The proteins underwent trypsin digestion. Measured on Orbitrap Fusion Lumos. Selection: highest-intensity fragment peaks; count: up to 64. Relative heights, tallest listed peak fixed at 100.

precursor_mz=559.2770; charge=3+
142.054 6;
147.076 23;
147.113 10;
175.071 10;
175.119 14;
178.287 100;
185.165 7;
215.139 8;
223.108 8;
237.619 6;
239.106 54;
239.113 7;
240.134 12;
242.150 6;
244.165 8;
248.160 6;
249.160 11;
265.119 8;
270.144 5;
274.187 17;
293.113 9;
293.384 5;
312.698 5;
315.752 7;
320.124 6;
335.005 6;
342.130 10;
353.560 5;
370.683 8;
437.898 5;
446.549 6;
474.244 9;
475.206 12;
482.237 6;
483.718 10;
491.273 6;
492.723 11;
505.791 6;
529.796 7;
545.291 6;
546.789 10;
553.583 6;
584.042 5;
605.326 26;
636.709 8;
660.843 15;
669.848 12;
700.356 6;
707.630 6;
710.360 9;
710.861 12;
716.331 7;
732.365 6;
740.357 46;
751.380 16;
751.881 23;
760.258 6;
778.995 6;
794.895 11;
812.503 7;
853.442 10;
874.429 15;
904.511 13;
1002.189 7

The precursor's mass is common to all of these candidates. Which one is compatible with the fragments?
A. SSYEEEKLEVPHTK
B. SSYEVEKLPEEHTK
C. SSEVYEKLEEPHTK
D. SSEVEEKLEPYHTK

B, namely SSYEVEKLPEEHTK. b and y ions matched: 8 for A, 11 for B, 9 for C and 5 for D.

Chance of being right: 99%
Explained peaks:
y1 147.113
y2 248.160
y6 740.357
y6^2 370.683
y7 853.442
y8^2 491.273
y10^2 605.326
y11^2 669.848
y12^2 751.380
y13^2 794.895
b2 175.071
y9-H2O^2 546.789
y11-H2O^2 660.843
b3-H2O 320.124
a2 147.076
y12^2+i 751.881